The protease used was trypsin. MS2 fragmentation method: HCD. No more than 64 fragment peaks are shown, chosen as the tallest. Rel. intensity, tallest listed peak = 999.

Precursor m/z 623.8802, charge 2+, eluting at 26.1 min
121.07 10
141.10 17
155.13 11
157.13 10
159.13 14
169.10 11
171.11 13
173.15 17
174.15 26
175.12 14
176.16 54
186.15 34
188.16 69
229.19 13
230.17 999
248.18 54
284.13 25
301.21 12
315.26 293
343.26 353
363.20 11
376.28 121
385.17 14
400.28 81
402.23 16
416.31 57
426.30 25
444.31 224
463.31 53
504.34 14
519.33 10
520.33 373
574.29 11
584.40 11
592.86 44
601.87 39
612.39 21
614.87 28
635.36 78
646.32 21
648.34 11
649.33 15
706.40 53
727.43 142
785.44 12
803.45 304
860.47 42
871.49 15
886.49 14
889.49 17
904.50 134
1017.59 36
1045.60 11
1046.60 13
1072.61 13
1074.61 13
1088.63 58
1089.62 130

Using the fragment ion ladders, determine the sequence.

The 2+ precursor ion, m/z 623.8802, has neutral mass 1245.746 Da.

y series, read from the C-terminus, beginning at water plus a proton (19.018):
y1 376.28: +357.26 = K(+229.16)
y2 463.31: +87.03 = S
y3 520.33: +57.02 = G
y4 635.36: +115.03 = D
y5 706.40: +71.04 = A
y6 803.45: +97.05 = P
y7 904.50: +101.05 = T
Spacing between the final y ion and MH+: 342.25 = L/I with the terminal +229.16

b series, reading in from the N-terminus, initial value a proton (1.007):
b1 343.26: +342.25 = L/I with the terminal +229.16
b2 444.31: +101.05 = T
b4 612.39: +168.08 = a gap, perhaps A + P
b5 727.43: +115.04 = D
b7 871.49: +144.06 = a gap, perhaps G + S
How far from the last b ion to MH+ minus water? 357.25 = K(+229.16)

For the matched peptide, (+229.16)-ITPADGSK(+229.16), the calculated mass is 1245.733 Da. The mass differences alone cannot distinguish L from I.

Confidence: very strong
Peak assignments:
141.10 → PA-CO internal
169.10 → PA internal
230.17 → tag ion
284.13 → PAD internal
315.26 → a1
343.26 → b1
376.28 → y1
385.17 → TPAD internal
402.23 → y6^2
416.31 → a2
426.30 → b2-H2O
444.31 → b2
463.31 → y2
520.33 → y3
612.39 → b4
614.87 → parent-H2O^2
635.36 → y4
706.40 → y5
727.43 → b5
785.44 → y6-H2O
803.45 → y6
871.49 → b7
886.49 → y7-H2O
904.50 → y7